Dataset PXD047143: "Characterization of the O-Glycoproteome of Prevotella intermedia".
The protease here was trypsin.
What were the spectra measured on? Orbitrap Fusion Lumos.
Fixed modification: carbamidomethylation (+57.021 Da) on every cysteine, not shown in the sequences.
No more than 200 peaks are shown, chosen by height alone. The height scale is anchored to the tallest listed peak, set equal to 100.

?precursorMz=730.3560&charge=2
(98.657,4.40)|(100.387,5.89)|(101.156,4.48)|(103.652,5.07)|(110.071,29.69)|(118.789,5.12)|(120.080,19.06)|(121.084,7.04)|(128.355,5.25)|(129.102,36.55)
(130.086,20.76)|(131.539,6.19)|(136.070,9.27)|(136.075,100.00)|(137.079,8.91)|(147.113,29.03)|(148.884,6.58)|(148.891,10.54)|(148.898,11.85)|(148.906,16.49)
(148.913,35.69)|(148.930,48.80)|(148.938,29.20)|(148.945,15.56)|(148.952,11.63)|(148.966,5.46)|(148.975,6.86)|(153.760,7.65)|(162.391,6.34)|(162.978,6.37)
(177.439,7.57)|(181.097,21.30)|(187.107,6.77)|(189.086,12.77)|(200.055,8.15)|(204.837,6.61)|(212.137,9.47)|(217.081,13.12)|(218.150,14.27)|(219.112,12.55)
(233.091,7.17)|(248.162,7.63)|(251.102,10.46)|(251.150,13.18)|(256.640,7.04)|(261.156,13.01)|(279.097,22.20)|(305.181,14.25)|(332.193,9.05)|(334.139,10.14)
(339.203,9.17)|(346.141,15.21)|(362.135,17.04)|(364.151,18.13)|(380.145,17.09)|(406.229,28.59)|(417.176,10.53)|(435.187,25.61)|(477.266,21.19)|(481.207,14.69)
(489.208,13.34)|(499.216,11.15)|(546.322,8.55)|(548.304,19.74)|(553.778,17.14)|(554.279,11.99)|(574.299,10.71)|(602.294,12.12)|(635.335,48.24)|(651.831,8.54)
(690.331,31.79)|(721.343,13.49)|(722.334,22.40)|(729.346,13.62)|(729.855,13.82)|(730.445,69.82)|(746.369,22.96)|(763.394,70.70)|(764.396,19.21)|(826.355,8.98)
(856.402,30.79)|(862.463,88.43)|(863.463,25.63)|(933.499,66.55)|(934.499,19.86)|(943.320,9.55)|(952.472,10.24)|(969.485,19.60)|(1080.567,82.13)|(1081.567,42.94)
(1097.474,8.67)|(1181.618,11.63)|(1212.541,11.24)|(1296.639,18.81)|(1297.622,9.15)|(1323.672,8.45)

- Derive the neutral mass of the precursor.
  Neutral mass: 1458.697 Da; formula: (m/z − 1.00728) × 2.

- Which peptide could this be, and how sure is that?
  YN(deam)TFAVQSAATGTK [very high, 99%]

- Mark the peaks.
  147.11 y1
248.16 y2
305.18 y3
406.23 y4
477.27 y5
548.30 y6
635.34 y7
763.39 y8
862.46 y9
933.50 y10
1080.57 y11
1181.62 y12
1296.64 y13
279.10 b2
380.15 b3
1212.54 b12
129.10 y1-H2O
130.09 y1-NH3
746.37 y8-NH3
362.14 b3-H2O
251.10 a2
189.09 int(N(deam)T-CO)
217.08 int(N(deam)T)
219.11 int(FA)
346.14 int(N(deam)TF-H2O)
364.15 int(N(deam)TF)
435.19 int(N(deam)TFA)
120.08 immonium F
136.08 immonium Y
137.08 immonium Y isotope
764.40 y8 isotope
863.46 y9 isotope
934.50 y10 isotope
1081.57 y11 isotope